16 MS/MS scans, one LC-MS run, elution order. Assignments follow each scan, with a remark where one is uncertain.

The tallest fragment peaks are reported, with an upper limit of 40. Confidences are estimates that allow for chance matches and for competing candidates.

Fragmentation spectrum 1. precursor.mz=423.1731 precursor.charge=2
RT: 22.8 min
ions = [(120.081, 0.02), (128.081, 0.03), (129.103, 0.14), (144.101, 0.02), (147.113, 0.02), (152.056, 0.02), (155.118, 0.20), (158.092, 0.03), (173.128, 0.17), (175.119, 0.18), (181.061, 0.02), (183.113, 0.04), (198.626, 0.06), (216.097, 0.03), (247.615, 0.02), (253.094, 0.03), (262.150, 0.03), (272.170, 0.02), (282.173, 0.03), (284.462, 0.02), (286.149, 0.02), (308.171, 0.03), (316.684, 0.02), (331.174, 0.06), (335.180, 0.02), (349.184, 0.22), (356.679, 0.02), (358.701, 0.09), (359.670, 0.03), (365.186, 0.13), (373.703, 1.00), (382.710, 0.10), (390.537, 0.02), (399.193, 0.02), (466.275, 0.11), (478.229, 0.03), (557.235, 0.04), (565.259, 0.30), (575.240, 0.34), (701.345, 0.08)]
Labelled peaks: {"y1 +R": 175.119, "y2 +S": 262.150, "y3 +S": 349.184, "y4 +E": 478.229, "y5 +S": 565.259, "y1-NH3": 158.092, "y3-H2O": 331.174, "b2-H3PO4": 183.113, "b4-H3PO4": 399.193, "a2": 253.094}
Top candidate: S(ph)ISESSR
Probability: 99%
Other contenders: none close
PTMs: phosphorylation on S1
Elemental formula: C29H53N10O17P
Bond coverage: 5 of 6
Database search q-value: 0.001
Precursor neutral mass: 844.332 Da
Stretches of unproven order: S1-I2

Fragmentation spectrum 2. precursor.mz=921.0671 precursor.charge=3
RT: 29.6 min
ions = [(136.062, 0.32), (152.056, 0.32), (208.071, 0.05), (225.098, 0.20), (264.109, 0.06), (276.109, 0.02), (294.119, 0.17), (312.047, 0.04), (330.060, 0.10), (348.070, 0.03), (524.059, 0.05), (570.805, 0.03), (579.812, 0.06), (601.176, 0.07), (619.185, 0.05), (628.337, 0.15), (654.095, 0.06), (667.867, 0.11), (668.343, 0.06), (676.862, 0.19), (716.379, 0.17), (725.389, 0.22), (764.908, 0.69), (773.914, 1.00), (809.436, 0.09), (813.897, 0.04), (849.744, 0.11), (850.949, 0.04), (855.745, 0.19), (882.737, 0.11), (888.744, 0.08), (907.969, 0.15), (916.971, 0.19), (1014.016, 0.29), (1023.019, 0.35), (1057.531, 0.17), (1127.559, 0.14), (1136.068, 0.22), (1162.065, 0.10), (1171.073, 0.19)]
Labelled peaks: {"y10^2+": 579.812, "y11^2+ +P": 628.337, "y12^2+ +P": 676.862, "y13^2+ +P": 725.389, "y14^2+ +P": 773.914, "y15^2+ +A": 809.436, "y17^2+ +NT": 916.971, "y19^2+ +PD": 1023.019, "b2 +SH": 225.098, "y10-H2O^2+": 570.805, "y12-NH3^2+": 668.343, "y13-H2O^2+": 716.379, "y14-H2O^2+": 764.908, "y16-H2O^2+": 850.949, "y17-H2O^2+": 907.969, "y19-H2O^2+": 1014.016, "y20-H3PO4^2+": 1057.531, "b3-H3PO4": 294.119, "b6-H3PO4": 619.185}
Top candidate: SHS(ph)GTS(ph)PDNTAPPPPPPRPQPSHSR
Probability: 70%
Other contenders: SHSGT(ph)S(ph)PDNTAPPPPPPRPQPSHSR 10%; another sequence or form 20%
These differ only in where the modification sits.
Protein's organism: Homo sapiens
Precursor neutral mass: 2760.179 Da

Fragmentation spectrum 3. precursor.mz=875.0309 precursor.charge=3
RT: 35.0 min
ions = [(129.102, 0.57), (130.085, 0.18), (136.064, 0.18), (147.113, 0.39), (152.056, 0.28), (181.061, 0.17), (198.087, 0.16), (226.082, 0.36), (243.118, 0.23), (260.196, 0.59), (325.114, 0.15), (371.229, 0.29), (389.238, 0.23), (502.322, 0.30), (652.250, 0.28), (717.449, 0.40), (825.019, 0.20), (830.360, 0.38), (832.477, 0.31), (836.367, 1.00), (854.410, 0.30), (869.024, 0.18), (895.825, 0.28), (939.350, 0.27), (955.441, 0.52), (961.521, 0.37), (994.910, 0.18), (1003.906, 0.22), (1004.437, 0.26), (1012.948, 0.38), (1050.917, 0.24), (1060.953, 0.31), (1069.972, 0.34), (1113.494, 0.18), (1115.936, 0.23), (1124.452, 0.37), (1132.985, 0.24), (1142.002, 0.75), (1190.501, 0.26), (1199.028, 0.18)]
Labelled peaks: {"y1 +K": 147.113, "y2 +L": 260.196, "y3 +E": 389.238, "y4 +I": 502.322, "y6 +SK": 717.449, "y7 +D": 832.477, "y8 +E": 961.521, "y16^2+": 1004.437, "y1-H2O": 129.102, "y1-NH3": 130.085, "y3-H2O": 371.229, "y14-H3PO4^2+": 854.410, "y16-H3PO4^2+": 955.441, "y17-H3PO4^2+": 1012.948, "y18-H3PO4^2+": 1069.972, "y19-H3PO4^2+": 1113.494, "y20-H3PO4^2+": 1142.002, "y21-H3PO4^2+": 1199.028, "b2-NH3": 226.082, "parent-H2O^3+": 869.024}
Top candidate: QNGSNDSDRYS(ph)DNEEDSKIELK
Probability: 90%
Other contenders: QNGSNDS(ph)DRYSDNEEDSKIELK 10%
These differ only in where the modification sits.
PTMs: phosphorylation on S11
Elemental formula: C101H160N31O49P
Bond coverage: 8 of 21
Protein's organism: Homo sapiens
Precursor neutral mass: 2622.071 Da
Stretches of unproven order: Q1-D6, S7-E14, S17-K18

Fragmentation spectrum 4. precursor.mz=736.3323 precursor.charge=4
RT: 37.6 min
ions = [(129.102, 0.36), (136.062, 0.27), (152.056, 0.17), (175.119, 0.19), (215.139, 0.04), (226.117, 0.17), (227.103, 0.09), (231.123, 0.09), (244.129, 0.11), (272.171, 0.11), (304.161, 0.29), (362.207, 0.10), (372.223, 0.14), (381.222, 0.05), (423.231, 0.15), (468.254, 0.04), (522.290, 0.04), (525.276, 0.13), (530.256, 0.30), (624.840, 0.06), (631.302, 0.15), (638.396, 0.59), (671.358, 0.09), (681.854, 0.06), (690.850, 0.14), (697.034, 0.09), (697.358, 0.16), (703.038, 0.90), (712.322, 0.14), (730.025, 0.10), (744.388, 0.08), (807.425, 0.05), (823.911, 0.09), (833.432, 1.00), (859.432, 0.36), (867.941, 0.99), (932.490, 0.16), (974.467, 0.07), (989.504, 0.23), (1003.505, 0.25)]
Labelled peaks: {"y3 +PHK": 381.222, "y4 +S": 468.254, "y5 +G": 525.276, "b6": 712.322, "y1-H2O": 129.102, "y4-NH3^2+": 226.117}
Top candidate: KHTEDTISVASSLHSS(ph)PPAS(ph)PQGSPHK
Probability: 15%
Other contenders: KHTEDTISVASSLHS(ph)SPPAS(ph)PQGSPHK 5%; KHTEDTISVASSLHS(ph)S(ph)PPASPQGSPHK 5%; another sequence or form 75%
These differ only in where the modification sits.
Precursor neutral mass: 2941.300 Da

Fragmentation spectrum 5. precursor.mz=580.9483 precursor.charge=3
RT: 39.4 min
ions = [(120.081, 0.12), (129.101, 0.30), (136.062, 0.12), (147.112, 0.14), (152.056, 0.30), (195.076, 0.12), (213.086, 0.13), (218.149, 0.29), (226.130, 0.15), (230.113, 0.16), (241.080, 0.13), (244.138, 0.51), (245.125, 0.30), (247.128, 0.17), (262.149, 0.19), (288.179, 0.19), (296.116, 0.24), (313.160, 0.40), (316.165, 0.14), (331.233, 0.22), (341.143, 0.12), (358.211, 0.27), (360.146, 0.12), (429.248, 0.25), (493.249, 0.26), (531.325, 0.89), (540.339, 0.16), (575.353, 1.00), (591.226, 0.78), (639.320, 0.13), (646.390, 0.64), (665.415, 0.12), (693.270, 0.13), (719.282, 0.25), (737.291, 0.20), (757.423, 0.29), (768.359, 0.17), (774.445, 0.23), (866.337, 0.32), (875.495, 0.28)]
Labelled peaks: {"y1 +K": 147.112, "y2 +A": 218.149, "y3 +I": 331.233, "y5 +PF": 575.353, "y5^2+": 288.179, "y6 +A": 646.390, "y7 +Q": 774.445, "y8 +T": 875.495, "b2 +RS": 244.138, "b6": 737.291, "b7 +E": 866.337, "y1-H2O": 129.101, "y7-NH3": 757.423, "y8-H2O^2+": 429.248, "b2-H2O": 226.130, "b3-H3PO4": 313.160, "b5-H2O": 591.226, "b5-H2O^2+": 296.116, "b6-H3PO4": 639.320, "b6-H2O": 719.282, "b6-H2O^2+": 360.146, "b7-H3PO4": 768.359, "int. TQ": 230.113, "int. APF": 316.165, "int. PFI": 358.211, "imm. F": 120.081}
Top candidate: RSS(ph)PTQETQAPFIAK
Probability: 80%
Other contenders: RS(ph)SPTQETQAPFIAK 15%
These differ only in where the modification sits.
Protein's organism: Homo sapiens
Precursor neutral mass: 1739.823 Da

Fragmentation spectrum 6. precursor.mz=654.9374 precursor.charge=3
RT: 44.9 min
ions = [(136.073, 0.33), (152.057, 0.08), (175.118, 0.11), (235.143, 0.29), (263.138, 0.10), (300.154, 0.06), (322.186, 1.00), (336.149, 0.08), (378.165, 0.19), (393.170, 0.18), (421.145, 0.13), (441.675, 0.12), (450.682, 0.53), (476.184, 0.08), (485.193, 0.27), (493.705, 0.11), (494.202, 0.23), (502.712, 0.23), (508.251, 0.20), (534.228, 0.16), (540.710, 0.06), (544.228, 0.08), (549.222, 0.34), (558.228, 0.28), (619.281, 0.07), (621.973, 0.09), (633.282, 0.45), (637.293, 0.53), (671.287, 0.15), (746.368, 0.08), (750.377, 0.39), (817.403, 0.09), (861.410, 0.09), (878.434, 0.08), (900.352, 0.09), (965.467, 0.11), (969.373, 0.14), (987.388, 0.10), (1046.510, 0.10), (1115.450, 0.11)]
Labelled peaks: {"y1 +R": 175.118, "y2 +F": 322.186, "y4 +AD": 508.251, "y5 +E": 637.293, "y6 +I": 750.377, "y7 +Q": 878.434, "y8 +S": 965.467, "y5-H2O": 619.281, "y7-NH3": 861.410, "b4-H3PO4": 421.145, "b5-H3PO4": 534.228, "b6-H3PO4": 671.287, "b6-H3PO4^2+": 336.149, "b7-H3PO4^2+": 393.170, "b8-H3PO4": 900.352, "b8-H3PO4^2+": 450.682, "b9-H3PO4": 987.388, "b9-H3PO4^2+": 494.202, "b10-H3PO4": 1115.450, "b10-H3PO4^2+": 558.228}
Top candidate: (ac)-S(ph)GDHLHNDSQIEADFR
Probability: 99%
Other contenders: none close
PTMs: acetylation on the N-terminus and phosphorylation on S1
Elemental formula: C78H116N25O33P
Bond coverage: 7 of 15
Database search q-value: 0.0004
Protein's organism: Homo sapiens
Precursor neutral mass: 1961.790 Da
Stretches of unproven order: S1-D8, A13-D14

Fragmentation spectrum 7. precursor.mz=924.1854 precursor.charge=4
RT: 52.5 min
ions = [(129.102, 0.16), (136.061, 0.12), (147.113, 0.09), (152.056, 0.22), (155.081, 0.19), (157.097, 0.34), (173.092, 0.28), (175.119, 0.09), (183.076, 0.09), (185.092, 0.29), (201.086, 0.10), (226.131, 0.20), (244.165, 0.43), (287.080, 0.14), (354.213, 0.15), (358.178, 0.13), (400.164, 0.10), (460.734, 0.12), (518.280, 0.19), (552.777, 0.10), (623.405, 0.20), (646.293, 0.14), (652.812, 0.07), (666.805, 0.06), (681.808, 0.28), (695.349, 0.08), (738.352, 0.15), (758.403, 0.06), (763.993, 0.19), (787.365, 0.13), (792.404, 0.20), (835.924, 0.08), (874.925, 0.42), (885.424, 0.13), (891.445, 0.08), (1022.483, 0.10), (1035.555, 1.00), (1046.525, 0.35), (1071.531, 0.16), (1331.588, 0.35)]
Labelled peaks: {"y1 +K": 147.113, "y2 +P": 244.165, "y9": 1035.555, "y9^2+": 518.280, "y17^2+": 1022.483, "b2 +EA": 201.086, "b12^2+": 652.812, "y1-H2O": 129.102, "y3-H2O": 354.213, "y15-H3PO4^2+": 835.924, "b2-H2O": 183.076, "a2": 173.092, "int. PLM(ox)": 358.178, "int. PLM(ox)IHS": 695.349}
Top candidate: EAPSPLM(ox)IHSPQMSQFQSLTHQS(ph)PPQQNVQPK
Probability: 60%
Other contenders: EAPSPLM(ox)IHSPQMSQFQS(ph)LTHQSPPQQNVQPK 10%; EAPSPLM(ox)IHSPQMSQFQSLT(ph)HQSPPQQNVQPK 10%; another sequence or form 20%
These differ only in where the modification sits.
Protein's organism: Homo sapiens
Precursor neutral mass: 3692.712 Da

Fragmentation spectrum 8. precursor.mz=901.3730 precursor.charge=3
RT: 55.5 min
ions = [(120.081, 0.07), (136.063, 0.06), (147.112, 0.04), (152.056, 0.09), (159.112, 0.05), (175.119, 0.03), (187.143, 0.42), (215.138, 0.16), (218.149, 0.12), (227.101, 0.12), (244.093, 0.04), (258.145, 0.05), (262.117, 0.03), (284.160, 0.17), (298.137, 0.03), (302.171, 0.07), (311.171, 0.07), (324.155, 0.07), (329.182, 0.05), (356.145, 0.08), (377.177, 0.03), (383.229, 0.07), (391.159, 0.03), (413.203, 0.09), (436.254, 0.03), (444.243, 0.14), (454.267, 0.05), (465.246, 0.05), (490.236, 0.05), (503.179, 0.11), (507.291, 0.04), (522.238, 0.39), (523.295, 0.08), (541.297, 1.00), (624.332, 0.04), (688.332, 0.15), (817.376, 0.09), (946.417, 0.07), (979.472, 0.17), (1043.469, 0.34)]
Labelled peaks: {"y1 +K": 147.112, "y2 +A": 218.149, "y4 +PE": 444.243, "y5 +P": 541.297, "y6 +M(ox)": 688.332, "y7 +E": 817.376, "y8 +E": 946.417, "y9 +P": 1043.469, "y9^2+": 522.238, "b2 +TL": 215.138, "b3 +S": 302.171, "y3-H2O": 329.182, "y6-CH4SO": 624.332, "y9-CH4SO": 979.472, "y9-CH4SO^2+": 490.236, "b3-H2O": 284.160, "b4-H2O": 383.229, "b5-H2O": 454.267, "a2": 187.143, "int. EP": 227.101, "int. NE": 244.093, "int. SVA": 258.145, "int. FN": 262.117, "int. PEA": 298.137, "int. PPE": 324.155, "int. EPE": 356.145, "int. FNE": 391.159, "int. PEEM(ox)": 503.179, "imm. F": 120.081}
Top candidate: TLSVAAAFNEDEDS(ph)EPEEM(ox)PPEAK
Probability: 80%
Other contenders: TLS(ph)VAAAFNEDEDSEPEEM(ox)PPEAK 5%
These differ only in where the modification sits.
Protein's organism: Homo sapiens
Precursor neutral mass: 2701.097 Da

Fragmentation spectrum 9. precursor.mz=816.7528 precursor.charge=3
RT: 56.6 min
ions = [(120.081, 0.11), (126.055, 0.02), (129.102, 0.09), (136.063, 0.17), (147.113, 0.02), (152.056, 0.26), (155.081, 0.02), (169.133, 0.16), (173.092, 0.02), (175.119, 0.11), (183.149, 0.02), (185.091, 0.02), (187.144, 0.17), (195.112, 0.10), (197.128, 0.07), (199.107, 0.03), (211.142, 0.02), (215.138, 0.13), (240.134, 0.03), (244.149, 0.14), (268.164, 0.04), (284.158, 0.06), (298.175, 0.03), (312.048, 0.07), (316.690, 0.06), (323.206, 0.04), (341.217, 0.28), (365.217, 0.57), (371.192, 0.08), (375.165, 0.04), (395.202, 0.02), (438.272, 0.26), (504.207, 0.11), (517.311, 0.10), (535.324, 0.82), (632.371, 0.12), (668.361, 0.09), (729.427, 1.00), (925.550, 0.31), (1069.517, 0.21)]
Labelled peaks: {"y1 +K": 147.113, "y3 +PP": 341.217, "y4 +P": 438.272, "y5 +P": 535.324, "y5^2+": 268.164, "y6 +P": 632.371, "y6^2+": 316.690, "y7 +P": 729.427, "y7^2+": 365.217, "y9 +PV": 925.550, "b2 +TL": 215.138, "y1-H2O": 129.102, "y3-H2O": 323.206, "b2-H2O": 197.128, "b3-H2O": 284.158, "b4-H2O": 371.192, "b7-H2O": 668.361, "b11-H2O": 1069.517, "a2": 187.144, "int. SP": 185.091, "int. PP": 195.112, "int. PSL": 298.175}
Top candidate: TLSSPSLQTDGIAAT(ph)PVPPPPPPK
Probability: 55%
Other contenders: TLSS(ph)PSLQTDGIAATPVPPPPPPK 15%; TLS(ph)SPSLQTDGIAATPVPPPPPPK 10%; another sequence or form 20%
These differ only in where the modification sits.
Precursor neutral mass: 2447.237 Da

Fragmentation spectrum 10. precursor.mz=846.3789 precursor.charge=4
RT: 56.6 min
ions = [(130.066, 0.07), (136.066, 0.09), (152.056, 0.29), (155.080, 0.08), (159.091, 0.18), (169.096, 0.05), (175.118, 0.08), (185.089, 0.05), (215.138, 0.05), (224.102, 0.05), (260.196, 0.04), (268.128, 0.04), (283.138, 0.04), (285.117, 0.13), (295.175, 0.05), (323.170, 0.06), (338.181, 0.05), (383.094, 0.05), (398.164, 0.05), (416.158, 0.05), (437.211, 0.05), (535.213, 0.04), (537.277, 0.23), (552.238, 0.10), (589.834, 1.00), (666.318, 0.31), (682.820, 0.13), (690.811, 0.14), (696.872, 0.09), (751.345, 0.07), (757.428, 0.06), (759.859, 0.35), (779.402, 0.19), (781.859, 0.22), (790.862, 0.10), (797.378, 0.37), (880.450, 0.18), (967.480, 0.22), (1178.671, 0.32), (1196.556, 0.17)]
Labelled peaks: {"y1 +R": 175.118, "y2 +Y": 338.181, "y4 +AQ": 537.277, "y5 +E": 666.318, "y6 +L": 779.402, "y7 +T": 880.450, "y8 +S": 967.480, "y10 +ND": 1196.556, "y12^2+ +PA": 682.820, "y14^2+ +PG": 759.859, "b2 +SP": 185.089, "y14-NH3^2+": 751.345, "b3-H2O": 268.128, "b13-H3PO4^2+": 690.811, "b15-H3PO4^2+": 790.862, "int. PG": 155.080, "int. PA": 169.096, "int. TL": 215.138, "int. PAN": 283.138, "int. PGPA": 323.170, "int. PAND": 398.164, "int. PGPAN": 437.211, "int. PGPAND": 552.238, "imm. W": 159.091}
Top candidate: SPTTS(ph)PIYHNGQDLSWPGPANDSTLEAQYR
Probability: 60%
Other contenders: S(ph)PTTSPIYHNGQDLSWPGPANDSTLEAQYR 15%; SPT(ph)TSPIYHNGQDLSWPGPANDSTLEAQYR 10%; SPTT(ph)SPIYHNGQDLSWPGPANDSTLEAQYR 5%
These differ only in where the modification sits.
Protein's organism: Homo sapiens
Precursor neutral mass: 3381.486 Da

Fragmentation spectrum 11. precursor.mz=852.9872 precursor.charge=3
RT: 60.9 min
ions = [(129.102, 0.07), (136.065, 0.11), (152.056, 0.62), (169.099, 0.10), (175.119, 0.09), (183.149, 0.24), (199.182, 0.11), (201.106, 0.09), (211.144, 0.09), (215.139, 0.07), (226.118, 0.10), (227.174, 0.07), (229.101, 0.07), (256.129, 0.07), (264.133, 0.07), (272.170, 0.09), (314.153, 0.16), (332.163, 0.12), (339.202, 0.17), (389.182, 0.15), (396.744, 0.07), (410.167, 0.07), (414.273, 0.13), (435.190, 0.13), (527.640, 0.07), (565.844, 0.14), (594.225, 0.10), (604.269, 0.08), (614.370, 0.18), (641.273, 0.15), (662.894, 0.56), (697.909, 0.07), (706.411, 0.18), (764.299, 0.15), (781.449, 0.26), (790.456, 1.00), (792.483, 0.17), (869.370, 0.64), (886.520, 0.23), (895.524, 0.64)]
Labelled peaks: {"y5": 641.273, "y7 +PM": 869.370, "y7^2+": 435.190, "y1-H2O": 129.102, "b5-H2O": 410.167}
Top candidate: (pyro)-QASASY(ph)DSEEEEEGLPMSYDEK
Probability: 30%
Other contenders: (pyro)-QASAS(ph)YDSEEEEEGLPMSYDEK 15%; (pyro)-QAS(ph)ASYDSEEEEEGLPMSYDEK 5%; (pyro)-QASASYDS(ph)EEEEEGLPMSYDEK 5%; another sequence or form 45%
These differ only in where the modification sits.
Precursor neutral mass: 2555.940 Da

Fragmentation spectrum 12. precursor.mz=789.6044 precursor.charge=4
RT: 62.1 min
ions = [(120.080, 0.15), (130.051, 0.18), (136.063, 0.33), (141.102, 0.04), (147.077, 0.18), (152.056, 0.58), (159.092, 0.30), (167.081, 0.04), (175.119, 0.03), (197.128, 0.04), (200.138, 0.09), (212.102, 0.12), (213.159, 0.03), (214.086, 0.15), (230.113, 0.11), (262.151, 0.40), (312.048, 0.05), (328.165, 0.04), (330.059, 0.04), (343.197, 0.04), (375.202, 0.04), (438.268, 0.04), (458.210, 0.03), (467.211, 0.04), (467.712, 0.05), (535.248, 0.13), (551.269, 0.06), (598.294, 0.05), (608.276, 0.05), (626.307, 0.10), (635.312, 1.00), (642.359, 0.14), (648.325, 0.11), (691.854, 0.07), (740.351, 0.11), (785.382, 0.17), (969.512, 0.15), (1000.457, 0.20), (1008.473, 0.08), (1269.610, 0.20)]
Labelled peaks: {"y1 +R": 175.119, "y2 +S": 262.151, "y5 +ASD": 535.248, "y6 +L": 648.325, "y7 +H": 785.382, "y10^2+ +SQT": 551.269, "y12 +PA": 1269.610, "y12^2+": 635.312, "y13^2+ +I": 691.854, "b3 +ASA": 230.113, "b4 +L": 343.197, "y12-H2O^2+": 626.307, "y14-NH3^2+": 740.351, "b3-H2O": 212.102, "b5-H2O": 438.268, "imm. F": 120.080, "imm. W": 159.092}
Top candidate: ASALLFS(ph)SDEEDQWNIPASQTHLASDSR
Probability: 50%
Other contenders: ASALLFSS(ph)DEEDQWNIPASQTHLASDSR 40%
These differ only in where the modification sits.
Precursor neutral mass: 3154.388 Da

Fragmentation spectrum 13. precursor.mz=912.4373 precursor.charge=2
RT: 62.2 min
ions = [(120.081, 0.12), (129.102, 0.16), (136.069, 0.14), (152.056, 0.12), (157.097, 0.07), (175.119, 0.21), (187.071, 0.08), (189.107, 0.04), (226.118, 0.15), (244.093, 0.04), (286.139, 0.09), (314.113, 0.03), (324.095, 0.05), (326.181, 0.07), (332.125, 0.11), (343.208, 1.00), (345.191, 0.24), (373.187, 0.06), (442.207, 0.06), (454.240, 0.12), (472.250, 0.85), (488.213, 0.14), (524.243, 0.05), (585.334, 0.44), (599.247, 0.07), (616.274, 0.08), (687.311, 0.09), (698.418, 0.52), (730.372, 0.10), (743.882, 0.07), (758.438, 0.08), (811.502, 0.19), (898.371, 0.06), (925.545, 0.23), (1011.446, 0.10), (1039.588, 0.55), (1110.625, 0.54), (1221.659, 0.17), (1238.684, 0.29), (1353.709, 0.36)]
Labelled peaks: {"y1 +R": 175.119, "y3 +PA": 343.208, "y4 +E": 472.250, "y5 +I": 585.334, "y6 +L": 698.418, "y7 +L": 811.502, "y8 +N": 925.545, "y9 +N": 1039.588, "y10 +A": 1110.625, "y11 +Q": 1238.684, "y12 +D": 1353.709, "b2 +GV": 157.097, "b3 +S(ph)": 324.095, "y3-NH3": 326.181, "y4-H2O": 454.240, "y11-NH3": 1221.659, "b3-H3PO4": 226.118, "b4-H3PO4": 373.187, "b5-H3PO4": 488.213, "b6-H3PO4": 616.274, "b7-H3PO4": 687.311, "a2": 129.102, "int. DQ": 244.093, "imm. F": 120.081}
Top candidate: GVS(ph)FDQANNLLIEPAR
Probability: 99%
Other contenders: none close
PTMs: phosphorylation on S3
Elemental formula: C76H123N22O28P
Bond coverage: 13 of 15
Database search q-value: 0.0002
Protein's organism: Homo sapiens
Precursor neutral mass: 1822.860 Da
Stretches of unproven order: G1-V2, P14-A15

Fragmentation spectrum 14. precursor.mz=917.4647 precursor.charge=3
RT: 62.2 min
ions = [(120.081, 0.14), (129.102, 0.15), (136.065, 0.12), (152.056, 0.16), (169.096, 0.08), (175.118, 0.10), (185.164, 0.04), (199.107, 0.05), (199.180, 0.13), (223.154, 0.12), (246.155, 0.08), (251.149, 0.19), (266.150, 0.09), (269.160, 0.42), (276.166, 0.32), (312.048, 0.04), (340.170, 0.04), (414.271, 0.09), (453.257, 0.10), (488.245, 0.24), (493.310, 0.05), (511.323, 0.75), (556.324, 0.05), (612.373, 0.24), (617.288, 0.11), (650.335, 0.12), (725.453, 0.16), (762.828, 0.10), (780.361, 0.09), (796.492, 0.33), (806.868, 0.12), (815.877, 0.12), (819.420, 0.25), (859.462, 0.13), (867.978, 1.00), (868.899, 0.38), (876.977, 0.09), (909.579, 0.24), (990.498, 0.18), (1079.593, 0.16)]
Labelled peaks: {"y4": 414.271, "y5 +P": 511.323, "y6 +T": 612.373, "y7 +I": 725.453, "y8 +A": 796.492, "y9 +L": 909.579, "b2 +HI": 251.149, "y1-H2O": 129.102, "b11-H3PO4": 990.498, "b17-H3PO4^2+": 780.361, "b18-H3PO4^2+": 815.877, "a2": 223.154, "int. PPA": 266.150}
Top candidate: HIELGVTGGGS(ph)PENGDGALLAITPPAVK
Probability: 70%
Other contenders: HIELGVT(ph)GGGSPENGDGALLAITPPAVK 15%
These differ only in where the modification sits.
Protein's organism: Homo sapiens
Precursor neutral mass: 2749.372 Da

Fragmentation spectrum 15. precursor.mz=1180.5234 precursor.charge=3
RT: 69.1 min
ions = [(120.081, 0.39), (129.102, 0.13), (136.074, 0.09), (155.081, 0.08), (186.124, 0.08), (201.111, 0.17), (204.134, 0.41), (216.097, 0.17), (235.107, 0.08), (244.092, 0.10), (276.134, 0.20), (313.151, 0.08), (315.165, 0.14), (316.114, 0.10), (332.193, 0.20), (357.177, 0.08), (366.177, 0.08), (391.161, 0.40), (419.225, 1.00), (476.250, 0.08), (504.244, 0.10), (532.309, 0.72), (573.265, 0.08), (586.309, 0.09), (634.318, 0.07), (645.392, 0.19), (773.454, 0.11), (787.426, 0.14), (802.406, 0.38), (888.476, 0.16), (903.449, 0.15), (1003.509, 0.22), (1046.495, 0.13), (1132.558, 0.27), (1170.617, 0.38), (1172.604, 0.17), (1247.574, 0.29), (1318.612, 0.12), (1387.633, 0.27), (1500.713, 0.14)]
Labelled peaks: {"y2 +GK": 204.134, "y3 +Q": 332.193, "y4 +S": 419.225, "y5 +L": 532.309, "y6 +I": 645.392, "y7 +Q": 773.454, "y8 +D": 888.476, "y9 +D": 1003.509, "y10 +E": 1132.558, "y11 +D": 1247.574, "y12 +A": 1318.612, "b2 +FQ": 276.134, "b3 +D": 391.161, "b4 +L": 504.244, "y1-H2O": 129.102, "y2-H2O": 186.124, "y3-NH3": 315.165, "y4-H2O^2+": 201.111, "y13-H3PO4": 1387.633, "y14-H3PO4": 1500.713, "b5-H2O": 573.265, "a4": 476.250, "int. SQ": 216.097, "int. SF": 235.107, "int. QD": 244.092, "int. AED": 316.114, "int. QDL": 357.177, "imm. F": 120.081}
Top candidate: FQDLSEGSSISQLSFAEDIS(ph)ADEDDQILSQGK
Probability: 90%
Other contenders: none close
PTMs: phosphorylation on S20
Elemental formula: C146H228N37O63P
Bond coverage: 14 of 31
Protein's organism: Homo sapiens
Precursor neutral mass: 3538.548 Da
Stretches of unproven order: F1-Q2, S5-S20, G31-K32

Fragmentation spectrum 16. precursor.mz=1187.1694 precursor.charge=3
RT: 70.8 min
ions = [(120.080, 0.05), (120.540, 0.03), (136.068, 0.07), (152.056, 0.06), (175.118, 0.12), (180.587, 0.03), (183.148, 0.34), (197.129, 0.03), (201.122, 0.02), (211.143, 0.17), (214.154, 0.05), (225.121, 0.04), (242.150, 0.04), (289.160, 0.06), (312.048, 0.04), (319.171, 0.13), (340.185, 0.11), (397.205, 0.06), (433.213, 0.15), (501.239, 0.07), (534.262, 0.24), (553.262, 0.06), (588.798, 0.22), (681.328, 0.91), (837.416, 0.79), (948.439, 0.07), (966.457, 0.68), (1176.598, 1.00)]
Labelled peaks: {"y1 +R": 175.118, "y3 +GS": 319.171, "y4 +N": 433.213, "y5 +T": 534.262, "y6 +F": 681.328, "y8 +GV": 837.416, "y9 +E": 966.457, "y11 +PI": 1176.598, "y11^2+": 588.798, "b2 +QL": 242.150, "y9-H2O": 948.439, "b2-NH3": 225.121, "a2": 214.154, "int. PI-CO": 183.148, "int. PI": 211.143, "int. EPI": 340.185, "int. PIEG": 397.205, "imm. F": 120.080}
Top candidate: QLS(ph)SATFSSAFSDNGLDSDDEEPIEGVFTNGSR
Probability: 20%
Other contenders: QLSS(ph)ATFSSAFSDNGLDSDDEEPIEGVFTNGSR 15%; QLSSATFS(ph)SAFSDNGLDSDDEEPIEGVFTNGSR 10%; QLSSATFSS(ph)AFSDNGLDSDDEEPIEGVFTNGSR 10%; another sequence or form 45%
These differ only in where the modification sits.
Precursor neutral mass: 3558.486 Da

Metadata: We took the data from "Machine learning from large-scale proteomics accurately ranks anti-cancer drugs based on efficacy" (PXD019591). Species: Homo sapiens. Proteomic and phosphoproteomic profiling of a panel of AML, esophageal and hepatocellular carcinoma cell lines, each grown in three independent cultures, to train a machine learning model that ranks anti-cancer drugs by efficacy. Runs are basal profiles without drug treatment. Peptides were generated by digestion with trypsin. The mass spectrometer was Q Exactive Plus.